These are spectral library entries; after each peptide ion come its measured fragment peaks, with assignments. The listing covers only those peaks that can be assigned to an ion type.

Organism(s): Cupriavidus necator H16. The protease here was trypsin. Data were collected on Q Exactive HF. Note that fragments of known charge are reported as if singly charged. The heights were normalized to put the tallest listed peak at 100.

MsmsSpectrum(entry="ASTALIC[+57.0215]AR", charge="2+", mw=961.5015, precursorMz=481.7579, masses=np.array([131.082, 159.077, 175.120, 242.114, 246.156, 406.189, 519.274, 632.359, 703.395]), heights=np.array([41.0, 30.0, 42.1, 52.5, 24.6, 59.6, 100.0, 85.7, 39.2]), annotation=["a2", "b2", "y1", "b3-H2O", "y2", "y3", "y4", "y5", "y6"])
Estimated probability: 99%

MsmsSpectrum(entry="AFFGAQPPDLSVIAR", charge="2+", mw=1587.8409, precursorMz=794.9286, masses=np.array([101.072, 120.081, 129.065, 158.091, 169.098, 175.119, 187.108, 191.118, 200.103, 201.124, 205.098, 213.086, 219.112, 220.118, 257.124, 276.133, 359.243, 404.193, 423.206, 466.244, 494.239, 545.335, 658.424, 870.497, 950.529, 967.560, 1078.585, 1095.609, 1223.677]), heights=np.array([15.9, 91.5, 8.3, 3.6, 6.5, 11.7, 3.9, 30.4, 13.0, 5.4, 16.5, 4.4, 24.2, 3.6, 6.4, 16.3, 3.4, 9.4, 9.3, 11.3, 11.3, 4.5, 9.5, 10.1, 4.5, 100.0, 6.5, 6.7, 6.7]), annotation=["imm Q", "imm F", "GA internal", "y1-NH3", "SV-H2O internal", "y1", "SV internal", "a2", "AQ internal", "LS internal", "FG internal", "PD internal", "b2", "b2 isotope", "GAQ internal", "FGA internal", "y3", "FGAQ internal", "b4", "a5", "b5", "y5", "y6", "y8", "y9-NH3", "y9", "y10-NH3", "y10", "y12"])
Estimated probability: 99%